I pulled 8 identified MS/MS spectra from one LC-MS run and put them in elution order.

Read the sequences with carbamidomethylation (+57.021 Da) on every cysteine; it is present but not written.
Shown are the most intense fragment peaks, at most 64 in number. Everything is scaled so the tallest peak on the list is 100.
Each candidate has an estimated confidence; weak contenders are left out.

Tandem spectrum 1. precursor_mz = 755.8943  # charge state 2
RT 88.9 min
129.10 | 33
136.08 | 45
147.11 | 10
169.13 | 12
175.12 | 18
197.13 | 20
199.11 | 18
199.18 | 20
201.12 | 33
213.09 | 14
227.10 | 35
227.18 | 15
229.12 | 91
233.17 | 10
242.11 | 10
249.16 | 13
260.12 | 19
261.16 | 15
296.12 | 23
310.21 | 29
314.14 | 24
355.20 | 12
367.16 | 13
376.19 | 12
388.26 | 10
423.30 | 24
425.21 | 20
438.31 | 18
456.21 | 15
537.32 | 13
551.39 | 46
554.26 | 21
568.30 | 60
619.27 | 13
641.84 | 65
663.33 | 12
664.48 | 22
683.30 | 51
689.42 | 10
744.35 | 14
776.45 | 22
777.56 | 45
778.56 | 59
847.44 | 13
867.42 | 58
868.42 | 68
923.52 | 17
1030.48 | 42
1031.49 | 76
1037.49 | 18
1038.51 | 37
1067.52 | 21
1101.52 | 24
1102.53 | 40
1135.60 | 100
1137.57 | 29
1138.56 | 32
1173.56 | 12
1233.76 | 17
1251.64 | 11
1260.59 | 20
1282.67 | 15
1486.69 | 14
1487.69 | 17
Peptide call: VEFPDFSSTILQK
Reliability: almost certain
Other contenders: n/a
Mass error: +1.7 ppm | Bond coverage: 7 of 12 | Observed mass: 1509.774 Da
Annotation: 1135.60 y10+; 229.12 b2+; 641.84 y11++; 568.30 y10++; 201.12 a2+; 129.10 y1-H2O+; 776.45 y7+; 923.52 y8+; 1282.67 y11+; 376.19 b3+; 388.26 y3+; 689.42 y6+; 147.11 y1+
Probable co-eluting peptide: IIKPVLIPESAAYIAEEYSR/3 at m/z 754.75, with 175.12 y1+; 227.18 b2+; 425.21 y3+; 551.39 b5+; 554.26 y4+; 664.48 b6+; 683.30 y5+; 777.56 b7+; 867.42 y7+; 1030.48 y8+; 1101.52 y9+

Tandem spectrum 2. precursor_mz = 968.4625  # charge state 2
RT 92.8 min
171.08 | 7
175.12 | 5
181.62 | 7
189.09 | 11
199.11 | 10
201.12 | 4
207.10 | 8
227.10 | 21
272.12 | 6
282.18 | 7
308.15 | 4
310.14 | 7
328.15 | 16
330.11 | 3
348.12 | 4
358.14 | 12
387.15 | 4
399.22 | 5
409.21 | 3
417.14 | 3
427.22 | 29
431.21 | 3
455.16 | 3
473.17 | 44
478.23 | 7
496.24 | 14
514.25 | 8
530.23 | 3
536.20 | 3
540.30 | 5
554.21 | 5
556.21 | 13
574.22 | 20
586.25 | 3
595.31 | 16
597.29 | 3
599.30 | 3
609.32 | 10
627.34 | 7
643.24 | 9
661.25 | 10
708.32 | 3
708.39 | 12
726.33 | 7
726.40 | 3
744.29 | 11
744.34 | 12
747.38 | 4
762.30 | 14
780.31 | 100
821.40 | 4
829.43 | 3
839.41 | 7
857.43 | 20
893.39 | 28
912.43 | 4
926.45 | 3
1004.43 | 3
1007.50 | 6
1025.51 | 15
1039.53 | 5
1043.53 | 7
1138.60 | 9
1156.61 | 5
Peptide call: LSVPTEVSTEIPEMDTST
Reliability: highly likely
Other contenders: n/a
Mass error: +3.8 ppm | Bond coverage: 8 of 17 | Observed mass: 1934.910 Da
Annotation: 780.31 y7+; 473.17 internal PEMD; 427.22 internal VPTE; 893.39 y8+; 574.22 internal PEMDT; 328.15 internal PTE; 1025.51 b10-H2O+; 762.30 y7-H2O+; 708.39 b7-H2O+; 358.14 internal PEM; 189.09 y2-H2O+; 609.32 b6-H2O+; 661.25 internal PEMDTS; 1138.60 b11-H2O+; 207.10 y2+; 514.25 internal PTEVS; 1043.53 b10+; 282.18 b3-H2O+; 627.34 b6+; 310.14 internal PTE-H2O; 1156.61 b11+; 554.21 y5+; 348.12 internal MDT; 308.15 y3+; 201.12 b2+; 536.20 y5-H2O+; 726.40 b7+; 431.21 internal STEI; 1004.43 y9-H2O+; 330.11 internal MDT-H2O

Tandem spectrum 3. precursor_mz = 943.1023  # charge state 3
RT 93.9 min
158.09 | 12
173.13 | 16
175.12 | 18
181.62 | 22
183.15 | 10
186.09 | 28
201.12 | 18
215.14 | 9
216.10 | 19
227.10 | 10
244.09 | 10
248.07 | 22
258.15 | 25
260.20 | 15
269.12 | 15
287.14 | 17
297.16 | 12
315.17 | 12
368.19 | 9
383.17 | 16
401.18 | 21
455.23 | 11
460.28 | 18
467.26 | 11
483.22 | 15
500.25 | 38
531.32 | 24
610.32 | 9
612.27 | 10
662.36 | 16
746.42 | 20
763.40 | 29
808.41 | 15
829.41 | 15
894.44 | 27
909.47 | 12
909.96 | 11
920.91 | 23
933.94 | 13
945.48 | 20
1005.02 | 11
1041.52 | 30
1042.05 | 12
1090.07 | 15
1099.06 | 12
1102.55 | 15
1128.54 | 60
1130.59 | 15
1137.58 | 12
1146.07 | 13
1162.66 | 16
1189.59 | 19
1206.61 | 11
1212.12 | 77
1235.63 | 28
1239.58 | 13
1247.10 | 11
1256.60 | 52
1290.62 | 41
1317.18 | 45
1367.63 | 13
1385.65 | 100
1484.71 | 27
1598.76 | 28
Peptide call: SCSDSSSNLAASGFHLDVTQTLEAMAK
Reliability: highly likely
Other contenders: n/a
Mass error: +1.8 ppm | Bond coverage: 10 of 26 | Protein match: Zinc finger CCCH type, antiviral 1 (Zc3hav1, G3HH79) | Taxon: Cricetulus griseus | Observed mass: 2826.285 Da
Annotation: 1290.62 y25++; 763.40 y7+; 248.07 b2+; 945.48 y18++; 1189.59 y23++; 201.12 y2-NH3+; 662.36 y6+; 1102.55 y21++; 1146.07 y22++; 1206.61 y11+; 909.96 y17++; 1247.10 y24++
Probable co-eluting peptide: NATNVEQSFMTMAAEIK/2 at m/z 942.95, with 186.09 b2+; 260.20 y2+; 287.14 b3+; 401.18 b4+; 460.28 y4+; 500.25 b5+; 531.32 y5+; 894.44 y8+; 1128.54 y10+; 1256.60 y11+; 1385.65 y12+; 1484.71 y13+; 1598.76 y14+

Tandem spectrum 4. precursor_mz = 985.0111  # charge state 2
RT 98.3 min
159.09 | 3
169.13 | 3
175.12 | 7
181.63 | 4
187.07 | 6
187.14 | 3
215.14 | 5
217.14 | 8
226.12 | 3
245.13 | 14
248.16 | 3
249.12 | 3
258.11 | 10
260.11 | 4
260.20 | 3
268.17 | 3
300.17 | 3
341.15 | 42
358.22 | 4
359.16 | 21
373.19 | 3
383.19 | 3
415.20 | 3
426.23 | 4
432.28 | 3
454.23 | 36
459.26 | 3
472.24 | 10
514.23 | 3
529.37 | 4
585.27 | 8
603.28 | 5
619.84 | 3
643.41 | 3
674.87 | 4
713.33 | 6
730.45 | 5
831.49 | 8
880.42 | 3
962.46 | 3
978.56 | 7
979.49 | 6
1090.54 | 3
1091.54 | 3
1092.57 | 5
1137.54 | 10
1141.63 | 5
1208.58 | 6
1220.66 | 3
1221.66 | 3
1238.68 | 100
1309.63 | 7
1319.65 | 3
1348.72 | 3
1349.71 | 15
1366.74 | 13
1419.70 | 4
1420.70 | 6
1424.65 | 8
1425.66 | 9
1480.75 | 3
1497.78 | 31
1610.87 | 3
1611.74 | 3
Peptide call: DAATIMQPYFTSNGLVIK
Reliability: almost certain
Other contenders: n/a
Mass error: +2.5 ppm | Bond coverage: 13 of 17 | Observed mass: 1968.008 Da
Annotation: 1238.68 y11+; 341.15 b4-H2O+; 454.23 b5-H2O+; 1497.78 y13+; 359.16 b4+; 1349.71 y12-NH3+; 245.13 internal IM; 1366.74 y12+; 258.11 b3+; 472.24 b5+; 585.27 b6-H2O+; 831.49 y8+; 217.14 internal IM-CO; 978.56 y9+; 187.07 b2+; 713.33 b7-H2O+; 730.45 y7+; 603.28 b6+; 1141.63 y10+; 215.14 internal TI; 260.11 internal MQ; 529.37 y5+; 674.87 y12-H2O++; 260.20 y2+; 373.19 internal IMQ; 643.41 y6+; 619.84 y11++; 1348.72 y12-H2O+; 1610.87 y14+; 1480.75 y13-NH3+; 1221.66 y11-NH3+; 249.12 internal FT; 226.12 internal QP; 187.14 internal TI-CO

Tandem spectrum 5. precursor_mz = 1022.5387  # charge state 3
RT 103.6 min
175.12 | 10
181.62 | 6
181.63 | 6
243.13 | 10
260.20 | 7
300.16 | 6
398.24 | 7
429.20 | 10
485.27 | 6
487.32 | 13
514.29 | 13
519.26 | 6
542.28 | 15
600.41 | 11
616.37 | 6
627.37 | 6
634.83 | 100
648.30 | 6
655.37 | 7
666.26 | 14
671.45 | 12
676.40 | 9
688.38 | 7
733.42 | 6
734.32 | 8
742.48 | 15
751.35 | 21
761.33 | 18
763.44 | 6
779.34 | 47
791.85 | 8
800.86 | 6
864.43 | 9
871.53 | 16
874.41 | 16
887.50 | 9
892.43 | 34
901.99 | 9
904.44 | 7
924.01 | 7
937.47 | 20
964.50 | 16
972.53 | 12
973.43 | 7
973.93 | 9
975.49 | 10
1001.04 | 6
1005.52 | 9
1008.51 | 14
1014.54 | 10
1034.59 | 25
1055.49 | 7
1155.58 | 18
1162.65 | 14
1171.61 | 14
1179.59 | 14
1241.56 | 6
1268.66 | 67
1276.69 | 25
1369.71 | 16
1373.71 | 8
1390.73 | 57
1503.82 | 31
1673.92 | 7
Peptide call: NFSGSASTSLLGPPPGLLTPPVATDLSQNAR
Reliability: highly likely
Other contenders: n/a
Mass error: +3.7 ppm | Bond coverage: 10 of 30 | Observed mass: 3064.594 Da
Annotation: 634.83 y12++; 1268.66 y12+; 1369.71 y13+; 1171.61 y11+; 972.53 y19++; 975.49 y9+; 175.12 y1+; 734.32 b8-H2O+; 924.01 y18++; 904.44 y8+; 688.38 y6+; 1001.04 y20++
Probable co-eluting peptide: LEEGLLNNQYEAALNLLK/2 at m/z 1023.05, with 243.13 b2+; 260.20 y2+; 429.20 b4+; 487.32 y4+; 542.28 b5+; 600.41 y5+; 655.37 b6+; 671.45 y6+; 742.48 y7+; 871.53 y8+; 1034.59 y9+; 1162.65 y10+; 1276.69 y11+; 1390.73 y12+; 1503.82 y13+; 1673.92 y15+

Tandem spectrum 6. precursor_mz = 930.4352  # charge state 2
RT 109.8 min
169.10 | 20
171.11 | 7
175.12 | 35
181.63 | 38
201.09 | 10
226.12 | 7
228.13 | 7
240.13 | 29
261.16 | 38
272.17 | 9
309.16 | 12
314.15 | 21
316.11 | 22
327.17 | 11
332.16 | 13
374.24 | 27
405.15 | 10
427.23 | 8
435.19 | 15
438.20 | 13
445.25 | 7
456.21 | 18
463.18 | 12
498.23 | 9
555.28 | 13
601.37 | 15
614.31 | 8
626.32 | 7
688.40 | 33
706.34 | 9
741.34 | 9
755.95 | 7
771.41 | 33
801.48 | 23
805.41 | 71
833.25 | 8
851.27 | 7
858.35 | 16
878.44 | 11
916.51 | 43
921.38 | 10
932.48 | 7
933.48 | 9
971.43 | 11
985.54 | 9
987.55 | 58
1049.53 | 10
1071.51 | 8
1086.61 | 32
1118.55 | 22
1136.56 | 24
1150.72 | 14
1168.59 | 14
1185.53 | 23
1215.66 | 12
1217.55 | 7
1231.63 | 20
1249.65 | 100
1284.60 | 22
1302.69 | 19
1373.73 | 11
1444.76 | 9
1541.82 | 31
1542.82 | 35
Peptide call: AEDFIVDVINMDYGMK
Reliability: highly likely
Other contenders: n/a
Mass error: +4.2 ppm | Bond coverage: 8 of 15 | Observed mass: 1858.856 Da
Annotation: 1185.53 y10+; 1284.60 y11+; 316.11 b3+; 858.35 y7+; 435.19 a4+; 463.18 b4+; 971.43 y8+; 201.09 b2+; 498.23 y4+
Probable co-eluting peptide: KYAIDDVPFSIPAASEVADLSNIINK/3 at m/z 930.83, with 261.16 y2+; 374.24 y3+; 601.37 y5+; 688.40 y6+; 706.34 b6+; 801.48 y7+; 805.41 b7+; 916.51 y8+; 987.55 y9+; 1049.53 b9+; 1086.61 y10+; 1136.56 b10+; 1215.66 y11+; 1249.65 b11+; 1302.69 y12+; 1373.73 y13+; 1444.76 y14+; 1541.82 y15+

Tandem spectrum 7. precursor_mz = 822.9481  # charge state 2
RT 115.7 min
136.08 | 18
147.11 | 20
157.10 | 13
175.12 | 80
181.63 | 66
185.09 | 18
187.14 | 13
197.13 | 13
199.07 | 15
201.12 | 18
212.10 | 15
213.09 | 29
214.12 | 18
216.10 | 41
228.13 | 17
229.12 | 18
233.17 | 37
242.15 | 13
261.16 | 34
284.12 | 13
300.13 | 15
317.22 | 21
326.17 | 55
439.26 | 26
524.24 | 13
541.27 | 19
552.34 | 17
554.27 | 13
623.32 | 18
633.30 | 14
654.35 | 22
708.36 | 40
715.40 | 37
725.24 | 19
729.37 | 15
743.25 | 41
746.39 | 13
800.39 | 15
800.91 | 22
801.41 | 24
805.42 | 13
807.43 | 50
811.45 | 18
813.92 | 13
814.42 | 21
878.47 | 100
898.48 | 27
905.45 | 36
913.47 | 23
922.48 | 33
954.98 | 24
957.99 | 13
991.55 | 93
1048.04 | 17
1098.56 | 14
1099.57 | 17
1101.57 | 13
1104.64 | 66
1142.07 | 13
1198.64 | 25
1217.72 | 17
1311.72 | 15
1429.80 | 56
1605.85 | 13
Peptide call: TNPDLLLAVFEDAVK
Reliability: almost certain
Other contenders: n/a
Mass error: +2.8 ppm | Bond coverage: 9 of 14 | Observed mass: 1643.882 Da
Annotation: 878.47 y8+; 991.55 y9+; 1104.64 y10+; 1429.80 y13+; 326.17 internal PDL; 807.43 y7+; 216.10 b2+; 708.36 y6+; 715.40 y13++; 439.26 internal PDLL; 654.35 b6+; 317.22 y3+; 147.11 y1+; 541.27 b5+; 1217.72 y11+; 552.34 internal PDLLL; 199.07 b2-NH3+; 524.24 b5-NH3+

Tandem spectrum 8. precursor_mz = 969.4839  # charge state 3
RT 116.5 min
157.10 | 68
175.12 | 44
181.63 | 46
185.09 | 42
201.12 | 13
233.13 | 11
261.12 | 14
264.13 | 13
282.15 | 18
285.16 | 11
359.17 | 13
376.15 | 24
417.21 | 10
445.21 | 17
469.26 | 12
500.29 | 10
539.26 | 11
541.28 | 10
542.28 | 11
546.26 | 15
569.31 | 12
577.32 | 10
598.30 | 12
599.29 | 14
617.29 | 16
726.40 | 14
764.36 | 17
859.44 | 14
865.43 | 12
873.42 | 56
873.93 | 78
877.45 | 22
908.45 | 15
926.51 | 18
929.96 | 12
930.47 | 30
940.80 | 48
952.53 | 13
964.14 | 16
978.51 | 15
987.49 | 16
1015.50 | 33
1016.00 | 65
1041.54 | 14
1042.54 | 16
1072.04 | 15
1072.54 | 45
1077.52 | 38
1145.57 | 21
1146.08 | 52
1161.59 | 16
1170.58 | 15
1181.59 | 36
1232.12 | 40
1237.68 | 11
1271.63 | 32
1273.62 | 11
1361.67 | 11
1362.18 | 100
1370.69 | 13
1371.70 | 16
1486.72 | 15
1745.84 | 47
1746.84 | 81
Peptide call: SPPYTAFLGNLPYDVTEDSIKEFFR
Reliability: almost certain
Other contenders: n/a
Mass error: +4.3 ppm | Bond coverage: 18 of 24 | Protein match: Eukaryotic translation initiation factor 4B (Eif4b, G3IH96) | Taxon: Cricetulus griseus | Observed mass: 2905.430 Da
Annotation: 1746.84 y14+ isotope; 873.93 y14++ isotope; 157.10 a2+; 1016.00 y17++ isotope; 873.42 y14++; 1146.08 b21-H2O++; 1745.84 y14+; 175.12 y1+; 185.09 b2+; 1015.50 y17++; 1271.63 y10+; 376.15 internal PYD; 877.45 b8+; 1145.57 y19++; 926.51 y7+; 282.15 b3+; 764.36 b7+; 445.21 b4+; 1161.59 b11+; 617.29 b6+; 1371.70 y11+ isotope; 1042.54 y8+ isotope; 1170.58 y9+; 546.26 b5+; 1072.04 y18++; 599.29 b6-H2O+; 261.12 internal PY; 726.40 y5+; 1041.54 y8+; 859.44 b8-H2O+; 1370.69 y11+; 201.12 internal VT; 264.13 b3-H2O+; 929.96 y15++; 598.30 y4+; 469.26 y3+; 233.13 internal PY-CO; 1361.67 y23++; 285.16 internal LGN; 417.21 a4+

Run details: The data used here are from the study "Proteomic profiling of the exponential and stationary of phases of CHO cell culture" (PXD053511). Biological source: Cricetulus griseus. Conditions of this sample: strain: CHO-K1GS (non-antibody producing); material: cell pellet; medium: CD FortiCHO with 4 mM L-glutamine; treatment: cycloheximide before harvest; dose: 100 µg/ml for 5 min; time: 96 h (exponential phase). Enzyme used for proteolysis: trypsin. These are HCD spectra acquired on Orbitrap Eclipse.